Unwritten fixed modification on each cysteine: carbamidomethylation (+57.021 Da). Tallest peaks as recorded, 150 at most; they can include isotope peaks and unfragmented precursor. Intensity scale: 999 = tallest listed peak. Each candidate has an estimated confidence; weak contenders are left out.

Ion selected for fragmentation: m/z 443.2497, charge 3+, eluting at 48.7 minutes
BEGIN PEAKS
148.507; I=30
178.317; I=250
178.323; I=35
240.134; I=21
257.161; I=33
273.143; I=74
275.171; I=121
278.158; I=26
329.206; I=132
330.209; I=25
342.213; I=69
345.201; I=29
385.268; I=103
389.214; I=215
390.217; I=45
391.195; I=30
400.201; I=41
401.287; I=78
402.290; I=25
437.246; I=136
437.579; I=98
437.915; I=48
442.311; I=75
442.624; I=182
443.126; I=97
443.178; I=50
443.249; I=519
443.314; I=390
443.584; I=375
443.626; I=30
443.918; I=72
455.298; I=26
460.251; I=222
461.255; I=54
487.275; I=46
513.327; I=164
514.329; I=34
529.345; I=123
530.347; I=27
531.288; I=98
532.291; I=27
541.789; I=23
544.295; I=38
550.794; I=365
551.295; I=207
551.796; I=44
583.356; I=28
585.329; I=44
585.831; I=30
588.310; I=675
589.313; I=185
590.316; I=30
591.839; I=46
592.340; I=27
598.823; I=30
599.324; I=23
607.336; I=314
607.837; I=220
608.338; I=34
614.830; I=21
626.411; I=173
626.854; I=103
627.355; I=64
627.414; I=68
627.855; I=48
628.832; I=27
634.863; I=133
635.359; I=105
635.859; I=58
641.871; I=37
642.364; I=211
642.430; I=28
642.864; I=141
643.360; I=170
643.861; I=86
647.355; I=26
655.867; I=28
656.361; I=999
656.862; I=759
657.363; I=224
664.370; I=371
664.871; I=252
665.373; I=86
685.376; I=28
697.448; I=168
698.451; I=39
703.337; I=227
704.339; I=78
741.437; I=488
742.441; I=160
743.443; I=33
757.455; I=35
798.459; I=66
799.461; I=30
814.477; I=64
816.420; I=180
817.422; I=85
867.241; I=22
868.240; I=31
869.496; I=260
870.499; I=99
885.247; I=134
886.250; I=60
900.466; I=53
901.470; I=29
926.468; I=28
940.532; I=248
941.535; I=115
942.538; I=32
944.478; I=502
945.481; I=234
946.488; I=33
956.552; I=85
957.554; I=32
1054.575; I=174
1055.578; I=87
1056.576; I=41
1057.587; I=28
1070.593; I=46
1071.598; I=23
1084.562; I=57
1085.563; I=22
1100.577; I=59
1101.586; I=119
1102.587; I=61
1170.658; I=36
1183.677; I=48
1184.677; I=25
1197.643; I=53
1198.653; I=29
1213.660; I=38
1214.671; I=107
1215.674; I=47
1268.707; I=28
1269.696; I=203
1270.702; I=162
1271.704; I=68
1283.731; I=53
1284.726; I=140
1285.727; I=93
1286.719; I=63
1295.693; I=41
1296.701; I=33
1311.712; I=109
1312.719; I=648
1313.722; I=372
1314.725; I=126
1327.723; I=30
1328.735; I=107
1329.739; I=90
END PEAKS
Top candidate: EKNAAGDLQRLL, 99%
PTMs: none
Molecular formula: C56H98N18O19
Calculated mass: 1326.7256 Da
Precursor error: +1.3 ppm
From protein: IgGFc-binding protein (FCGBP, Q9Y6R7)
Order not shown by the fragments: none
Assigned peaks: [(588.310, "c6+"), (443.249, "precursor+++"), (944.478, "c9+"), (741.437, "z6+"), (443.584, "precursor+++ iso1"), (664.370, "precursor++"), (550.794, "c10++"), (607.336, "c11++"), (869.496, "z8+"), (664.871, "precursor++ iso1"), (940.532, "z9+"), (945.481, "c9+ iso1"), (703.337, "c7+"), (460.251, "c4+"), (607.837, "c11++ iso1"), (389.214, "c3+"), (551.295, "c10++ iso1"), (589.313, "c6+ iso1"), (816.420, "c8+"), (1054.575, "z10+"), (626.411, "z5+"), (513.327, "z4+"), (742.441, "z6+H+"), (437.246, "precursor-H2O+++"), (529.345, "y4+"), (275.171, "c2+"), (941.535, "z9+H+"), (385.268, "z3+"), (870.499, "z8+H+"), (437.579, "precursor-H2O+++ iso1"), (531.288, "c5+"), (1055.578, "z10+H+"), (665.373, "precursor++ iso2"), (817.422, "c8+ iso1"), (956.552, "y9+"), (401.287, "y3+"), (704.339, "c7+ iso1"), (443.918, "precursor+++ iso2"), (627.414, "z5+ iso1"), (798.459, "z7+"), (814.477, "y7+"), (1100.577, "c10+"), (461.255, "c4+ iso1"), (1183.677, "z11+H+"), (437.915, "precursor-H2O+++ iso2"), (591.839, "z11++"), (1070.593, "y10+"), (390.217, "c3+ iso1"), (551.796, "c10++ iso2"), (1056.576, "z10+H+ iso1"), (400.201, "b8++"), (1213.660, "c11+"), (757.455, "y6+"), (608.338, "c11++ iso2"), (514.329, "z4+ iso1"), (946.488, "c9+ iso2"), (743.443, "z6+H+ iso1"), (942.538, "z9+H+ iso1"), (957.554, "y9+ iso1"), (391.195, "b8-H2O++"), (590.316, "c6+ iso2"), (598.823, "b11++"), (799.461, "z7+H+"), (1057.587, "z10+H+ iso2"), (642.430, "y5+"), (530.347, "y4+ iso1"), (592.340, "z11++ iso1"), (532.291, "c5+ iso1"), (1184.677, "z11+H+ iso1"), (402.290, "y3+ iso1"), (599.324, "b11++ iso1"), (1071.598, "y10+ iso1"), (240.134, "b2-H2O+")]

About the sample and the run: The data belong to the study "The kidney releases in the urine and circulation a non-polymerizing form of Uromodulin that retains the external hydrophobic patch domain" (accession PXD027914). Sample from Homo sapiens. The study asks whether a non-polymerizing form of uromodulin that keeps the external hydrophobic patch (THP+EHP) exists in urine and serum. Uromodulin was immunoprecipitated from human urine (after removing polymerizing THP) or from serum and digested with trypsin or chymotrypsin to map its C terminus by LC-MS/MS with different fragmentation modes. Conditions of this sample: method: Orbitrap Fusion Lumos, chymotrypsin digest, EThcD. The peptides result from digestion with chymotrypsin. Fragmentation was carried out by EThcD.